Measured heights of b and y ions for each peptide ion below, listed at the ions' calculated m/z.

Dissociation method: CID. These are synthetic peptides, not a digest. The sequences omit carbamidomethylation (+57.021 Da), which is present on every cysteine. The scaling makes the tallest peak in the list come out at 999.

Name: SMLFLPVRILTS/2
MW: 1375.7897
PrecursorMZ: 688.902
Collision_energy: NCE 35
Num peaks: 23
207.098 40 y(2)
219.080 30 b(2)
332.164 70 b(3)
433.266 10 y(4)
449.790 20 y(8)++
472.773 20 b(8)++
479.232 120 b(4)
523.324 10 y(9)++
529.315 90 b(9)++
579.866 210 y(10)++
585.857 210 b(10)++
589.367 80 y(5)
592.316 400 b(5)
636.381 599 b(11)++
645.386 80 y(11)++
785.488 999 y(7)
788.438 40 b(7)
898.572 230 y(8)
944.539 50 b(8)
1045.641 120 y(9)
1057.623 80 b(9)
1158.724 50 y(10)
1170.707 300 b(10)

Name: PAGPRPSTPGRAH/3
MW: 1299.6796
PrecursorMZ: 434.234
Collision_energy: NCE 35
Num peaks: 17
156.077 20 y(1)
169.097 30 b(2)
226.119 20 b(3)
269.148 210 y(5)++
319.672 20 y(6)++
332.182 10 b(7)++
363.188 10 y(7)++
382.706 100 b(8)++
383.215 30 y(3)
411.714 20 y(8)++
479.272 20 b(5)
537.289 180 y(5)
538.291 100 y(10)++
566.802 999 y(11)++
573.312 100 b(12)++
602.321 679 y(12)++
764.405 60 b(8)

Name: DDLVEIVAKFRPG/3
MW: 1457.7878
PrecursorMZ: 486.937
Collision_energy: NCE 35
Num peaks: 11
231.061 120 b(2)
338.200 40 y(6)++
344.145 170 b(3)
387.735 30 y(7)++
443.214 150 b(4)
444.277 80 y(8)++
476.262 40 y(4)
508.798 919 y(9)++
558.332 999 y(10)++
614.874 899 y(11)++
672.388 110 y(12)++

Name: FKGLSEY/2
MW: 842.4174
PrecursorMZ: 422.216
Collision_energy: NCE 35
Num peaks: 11
182.081 579 y(1)
223.642 10 b(4)++
276.171 240 b(2)
311.124 40 y(2)
331.679 60 b(6)++
398.156 270 y(3)
446.276 320 b(4)
533.308 130 b(5)
568.261 220 y(5)
662.351 999 b(6)
696.356 60 y(6)

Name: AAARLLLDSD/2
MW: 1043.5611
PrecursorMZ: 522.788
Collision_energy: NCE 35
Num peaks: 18
221.077 230 y(2)
336.104 310 y(3)
355.240 20 b(7)++
370.220 60 b(4)
412.753 100 b(8)++
449.188 529 y(4)
451.751 20 y(8)++
456.269 679 b(9)++
483.304 120 b(5)
487.269 20 y(9)++
562.272 70 y(5)
596.388 989 b(6)
675.356 70 y(6)
709.472 999 b(7)
824.499 519 b(8)
831.457 20 y(7)
902.494 70 y(8)
911.531 70 b(9)

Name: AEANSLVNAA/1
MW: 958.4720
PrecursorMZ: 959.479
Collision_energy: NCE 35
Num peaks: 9
386.167 40 b(4)
487.287 30 y(5)
574.320 30 y(6)
586.283 170 b(6)
685.352 320 b(7)
688.362 30 y(7)
759.400 60 y(8)
799.394 160 b(8)
870.432 999 b(9)

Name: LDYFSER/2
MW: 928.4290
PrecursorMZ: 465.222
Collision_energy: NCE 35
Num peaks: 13
175.119 40 y(1)
229.118 400 b(2)
304.162 40 y(2)
351.166 140 y(5)++
391.194 400 y(3)
392.182 220 b(3)
408.680 30 y(6)++
538.262 440 y(4)
539.250 160 b(4)
626.282 10 b(5)
701.325 999 y(5)
755.325 20 b(6)
816.352 130 y(6)

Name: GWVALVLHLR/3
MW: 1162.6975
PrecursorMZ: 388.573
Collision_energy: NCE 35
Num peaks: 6
244.108 230 b(2)
319.211 10 y(5)++
343.176 50 b(3)
375.753 40 y(6)++
411.271 210 y(7)++
460.806 999 y(8)++

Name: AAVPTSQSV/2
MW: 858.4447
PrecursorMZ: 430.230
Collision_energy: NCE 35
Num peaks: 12
143.081 30 b(2)
205.118 40 y(2)
242.150 490 b(3)
333.177 20 y(3)
339.203 20 b(4)
420.209 70 y(4)
440.250 30 b(5)
521.257 30 y(5)
527.282 20 b(6)
618.309 999 y(6)
655.341 50 b(7)
742.373 80 b(8)

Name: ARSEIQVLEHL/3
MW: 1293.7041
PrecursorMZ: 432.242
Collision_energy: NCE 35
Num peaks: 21
132.102 20 y(1)
256.147 80 y(4)++
269.161 30 y(2)
279.156 90 b(5)++
305.682 160 y(5)++
343.185 999 b(6)++
369.711 170 y(6)++
392.719 809 b(7)++
398.203 230 y(3)
426.253 60 y(7)++
444.220 110 b(4)
449.261 170 b(8)++
511.287 549 y(4)
513.783 30 b(9)++
557.304 230 b(5)
582.312 100 b(10)++
610.356 609 y(5)
612.341 20 y(10)++
685.363 150 b(6)
738.414 50 y(6)
784.431 50 b(7)

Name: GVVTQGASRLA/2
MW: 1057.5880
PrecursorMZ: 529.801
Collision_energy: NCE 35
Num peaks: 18
203.139 70 y(2)
256.166 40 b(3)
357.213 40 b(4)
359.240 50 y(3)
402.222 50 y(8)++
428.735 999 b(9)++
446.272 70 y(4)
451.756 60 y(9)++
485.272 659 b(5)
501.291 10 y(10)++
517.309 30 y(5)
574.331 160 y(6)
613.330 40 b(7)
700.362 30 b(8)
702.389 50 y(7)
803.437 70 y(8)
856.464 300 b(9)
902.505 10 y(9)

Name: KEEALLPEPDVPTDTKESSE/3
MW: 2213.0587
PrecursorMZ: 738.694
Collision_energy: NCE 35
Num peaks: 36
235.092 20 y(2)
340.659 10 y(6)++
455.748 10 b(8)++
458.225 10 b(4)
497.222 999 y(9)++
504.274 10 b(9)++
546.756 130 y(10)++
561.787 20 b(10)++
571.309 330 b(5)
579.262 50 y(5)
611.322 889 b(11)++
652.796 749 y(12)++
659.848 60 b(12)++
680.310 90 y(6)
684.393 619 b(6)
710.372 130 b(13)++
717.318 110 y(13)++
765.844 919 y(14)++
767.885 70 b(14)++
781.445 10 b(7)
795.337 100 y(7)
818.409 40 b(15)++
822.386 440 y(15)++
878.928 30 y(16)++
882.457 160 b(16)++
896.384 120 y(8)
910.488 350 b(8)
946.978 80 b(17)++
990.494 180 b(18)++
993.437 889 y(9)
1034.010 250 b(19)++
1043.489 40 y(19)++
1092.505 40 y(10)
1122.568 110 b(10)
1221.636 579 b(11)
1304.585 40 y(12)

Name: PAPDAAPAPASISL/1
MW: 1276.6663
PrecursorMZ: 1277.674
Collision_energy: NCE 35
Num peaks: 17
381.177 20 b(4)
452.214 20 b(5)
523.251 120 b(6)
587.340 310 y(6)
620.304 30 b(7)
658.377 20 y(7)
691.341 290 b(8)
755.430 809 y(8)
788.394 10 b(9)
826.467 160 y(9)
859.431 140 b(10)
897.504 90 y(10)
946.463 90 b(11)
1059.547 350 b(12)
1109.584 999 y(12)
1146.579 130 b(13)
1180.621 40 y(13)